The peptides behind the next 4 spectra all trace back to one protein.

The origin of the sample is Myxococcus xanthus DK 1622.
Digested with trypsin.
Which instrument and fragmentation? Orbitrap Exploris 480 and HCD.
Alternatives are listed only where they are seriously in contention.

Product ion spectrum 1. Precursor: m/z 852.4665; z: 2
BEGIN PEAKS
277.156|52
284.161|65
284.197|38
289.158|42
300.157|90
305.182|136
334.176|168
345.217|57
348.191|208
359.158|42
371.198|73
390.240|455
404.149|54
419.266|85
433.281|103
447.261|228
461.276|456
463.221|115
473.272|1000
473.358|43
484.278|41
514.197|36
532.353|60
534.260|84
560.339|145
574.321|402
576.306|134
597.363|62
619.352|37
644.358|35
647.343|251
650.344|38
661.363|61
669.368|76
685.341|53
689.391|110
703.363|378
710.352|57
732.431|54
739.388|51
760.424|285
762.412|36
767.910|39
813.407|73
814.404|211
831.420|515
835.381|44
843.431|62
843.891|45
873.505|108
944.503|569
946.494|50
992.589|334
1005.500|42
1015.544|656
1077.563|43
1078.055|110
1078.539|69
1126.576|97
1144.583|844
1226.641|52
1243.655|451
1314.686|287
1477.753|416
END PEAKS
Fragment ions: 277.156 (internal-IY), 300.157 (internal-AVE), 305.182 (y3), 334.176 (internal-YAV), 348.191 (internal-IYA), 359.158 (internal-QET), 390.240 (b3), 433.281 (a4), 447.261 (internal-IYAV), 461.276 (b4), 463.221 (internal-YAVE), 473.272 (y5), 532.353 (a5), 560.339 (b5), 574.321 (y6), 689.391 (b6), 703.363 (y7), 732.431 (a7), 739.388 (y14^2+), 760.424 (b7), 813.407 (y8-18), 814.404 (y8-17), 831.420 (y8), 873.505 (b8), 944.503 (y9), 1015.544 (y10), 1126.576 (y11-18), 1144.583 (y11), 1226.641 (y12-17), 1243.655 (y12), 1314.686 (y13), 1477.753 (y14)
Match: IIYAVEALQETPAASK
Match probability: 0.99

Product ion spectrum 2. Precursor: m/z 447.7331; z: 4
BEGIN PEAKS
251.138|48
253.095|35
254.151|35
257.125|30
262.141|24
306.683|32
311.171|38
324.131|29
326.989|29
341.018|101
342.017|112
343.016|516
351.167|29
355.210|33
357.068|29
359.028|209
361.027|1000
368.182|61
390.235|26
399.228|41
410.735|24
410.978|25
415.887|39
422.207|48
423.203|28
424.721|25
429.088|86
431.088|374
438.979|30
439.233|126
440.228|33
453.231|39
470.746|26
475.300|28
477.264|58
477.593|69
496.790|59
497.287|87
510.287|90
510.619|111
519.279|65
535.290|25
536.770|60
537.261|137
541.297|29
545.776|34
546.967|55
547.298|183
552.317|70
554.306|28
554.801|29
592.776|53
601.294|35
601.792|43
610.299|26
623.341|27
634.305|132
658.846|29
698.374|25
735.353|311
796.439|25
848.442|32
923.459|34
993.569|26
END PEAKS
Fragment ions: 251.138 (y4-18^2+), 262.141 (y2), 311.171 (b3-17), 368.182 (y6^2+), 390.235 (y3), 424.721 (y7^2+), 439.233 (b4-17), 470.746 (b8^2+), 519.279 (y4), 536.770 (y9-18^2+), 537.261 (y9-17^2+), 545.776 (y9^2+), 552.317 (b5-17), 601.294 (y10-18^2+), 601.792 (y10-18^2+ 13C), 610.299 (y10^2+), 634.305 (y5), 698.374 (b6), 735.353 (y6), 848.442 (y7), 923.459 (b8-17)
Match: QKAQLEQNITDEKDK
Match probability: 0.99

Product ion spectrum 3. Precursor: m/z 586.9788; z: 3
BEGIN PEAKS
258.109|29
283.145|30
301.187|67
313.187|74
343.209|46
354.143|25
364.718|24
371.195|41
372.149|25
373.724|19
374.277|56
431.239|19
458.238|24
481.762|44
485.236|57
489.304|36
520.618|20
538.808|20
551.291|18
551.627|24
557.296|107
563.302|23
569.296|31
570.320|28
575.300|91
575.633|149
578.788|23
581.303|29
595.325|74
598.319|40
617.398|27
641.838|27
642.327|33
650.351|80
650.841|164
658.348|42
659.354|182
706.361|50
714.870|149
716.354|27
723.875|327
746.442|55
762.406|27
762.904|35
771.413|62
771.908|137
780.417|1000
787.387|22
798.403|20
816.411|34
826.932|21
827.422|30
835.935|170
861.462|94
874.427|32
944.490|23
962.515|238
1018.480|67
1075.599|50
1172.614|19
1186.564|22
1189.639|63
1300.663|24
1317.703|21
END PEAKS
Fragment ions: 258.109 (internal-EQ), 313.187 (b3), 354.143 (internal-EQN-18), 364.718 (y6-18^2+), 371.195 (internal-QLE), 372.149 (internal-EQN), 373.724 (y6^2+), 374.277 (y3), 431.239 (y7^2+), 481.762 (y8^2+), 485.236 (internal-LEQN), 489.304 (y4), 520.618 (y13^3+), 563.302 (y14^3+), 581.303 (prec-17^3+), 595.325 (y10^2+), 617.398 (y5), 650.351 (y11-18^2+), 650.841 (y11-17^2+), 659.354 (y11^2+), 714.870 (y12-18^2+), 723.875 (y12^2+), 746.442 (y6), 771.413 (y13-18^2+), 771.908 (y13-17^2+), 780.417 (y13^2+), 798.403 (b14-17^2+), 835.935 (y14-17^2+), 861.462 (y7), 962.515 (y8), 1075.599 (y9), 1172.614 (y10-17), 1189.639 (y10), 1300.663 (y11-17), 1317.703 (y11)
Match: AQLEQNITDEKDKVK
Match probability: 0.99
Likely interfering peptide: GVGSSESIDPAR, 2+, precursor 587.79. Ions: 343.209 (y3), 458.238 (y4), 658.348 (y6), 874.427 (y8), 1018.480 (y10)

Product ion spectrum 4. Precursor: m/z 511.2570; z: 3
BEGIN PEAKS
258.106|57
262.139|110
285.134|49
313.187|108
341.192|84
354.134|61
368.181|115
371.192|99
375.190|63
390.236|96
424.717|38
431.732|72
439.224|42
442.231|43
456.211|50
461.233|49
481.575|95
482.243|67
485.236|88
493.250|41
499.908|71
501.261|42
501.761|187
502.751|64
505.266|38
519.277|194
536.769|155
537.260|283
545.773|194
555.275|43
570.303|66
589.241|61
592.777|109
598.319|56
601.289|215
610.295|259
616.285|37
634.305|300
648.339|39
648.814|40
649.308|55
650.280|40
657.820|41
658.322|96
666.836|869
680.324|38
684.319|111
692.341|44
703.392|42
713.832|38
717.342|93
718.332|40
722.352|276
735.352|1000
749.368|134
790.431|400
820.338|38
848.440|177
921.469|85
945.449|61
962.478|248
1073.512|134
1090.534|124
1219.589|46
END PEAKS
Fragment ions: 262.139 (y2), 313.187 (b3), 368.181 (y6^2+), 371.192 (internal-QLE), 390.236 (y3), 424.717 (y7^2+), 442.231 (b4), 485.236 (internal-LEQN), 501.261 (y4-18), 519.277 (y4), 536.769 (y9-18^2+), 537.260 (y9-17^2+), 545.773 (y9^2+), 601.289 (y10-18^2+), 610.295 (y10^2+), 634.305 (y5), 658.322 (y11-17^2+), 666.836 (y11^2+), 717.342 (y6-18), 718.332 (y6-17), 722.352 (y12-17^2+), 735.352 (y6), 848.440 (y7), 945.449 (y8-17), 962.478 (y8), 1073.512 (y9-17), 1090.534 (y9), 1219.589 (y10)
Match: AQLEQNITDEKDK
Match probability: 0.99

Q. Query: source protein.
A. Uncharacterized protein (MXAN_5727, Q1D0F8).

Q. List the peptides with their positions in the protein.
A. QKAQLEQNITDEKDK (59-73), AQLEQNITDEKDK (61-73), AQLEQNITDEKDKVK (61-75), IIYAVEALQETPAASK (228-243).

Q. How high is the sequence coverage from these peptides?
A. Out of 243 residues, 33; that is 14%.